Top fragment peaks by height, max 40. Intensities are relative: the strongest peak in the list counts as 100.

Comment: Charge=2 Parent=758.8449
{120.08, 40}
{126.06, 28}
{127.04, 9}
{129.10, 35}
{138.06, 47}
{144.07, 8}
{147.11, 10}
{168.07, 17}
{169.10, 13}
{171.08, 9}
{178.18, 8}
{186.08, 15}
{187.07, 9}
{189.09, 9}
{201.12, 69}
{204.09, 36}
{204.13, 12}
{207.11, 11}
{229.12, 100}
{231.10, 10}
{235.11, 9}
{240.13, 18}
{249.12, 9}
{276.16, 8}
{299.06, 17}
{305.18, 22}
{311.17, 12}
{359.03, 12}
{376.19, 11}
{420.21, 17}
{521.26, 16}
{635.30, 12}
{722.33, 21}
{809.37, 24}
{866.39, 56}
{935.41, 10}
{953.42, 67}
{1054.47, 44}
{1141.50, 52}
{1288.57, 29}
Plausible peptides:
- VEFSTSGSSNTDTGK [firm]
PTMs: none
Calculated monoisotopic mass: 1515.6689 Da
Mass error: +4.2 ppm
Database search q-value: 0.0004
Residues the ladder does not order: V1-E2
Explained peaks:
120.08  F immonium
129.10  y1-H2O
147.11  y1
171.08  internal ST-H2O
189.09  internal ST
201.12  a2
204.13  y2
207.11  internal FS-CO
229.12  b2
235.11  internal FS
305.18  y3
376.19  b3
420.21  y4
521.26  y5
635.30  y6
722.33  y7
809.37  y8
866.39  y9
935.41  y10-H2O
953.42  y10
1054.47  y11
1141.50  y12
1288.57  y13

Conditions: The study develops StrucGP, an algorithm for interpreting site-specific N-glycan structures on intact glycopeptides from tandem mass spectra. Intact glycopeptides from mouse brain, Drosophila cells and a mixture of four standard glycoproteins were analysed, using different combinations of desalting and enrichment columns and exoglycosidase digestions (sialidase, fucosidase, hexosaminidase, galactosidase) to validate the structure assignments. Conditions of this sample: organism: Mus musculus; material: brain; treatment: sialidase. Cleavage enzyme: trypsin. Setup: Orbitrap Fusion Lumos, HCD.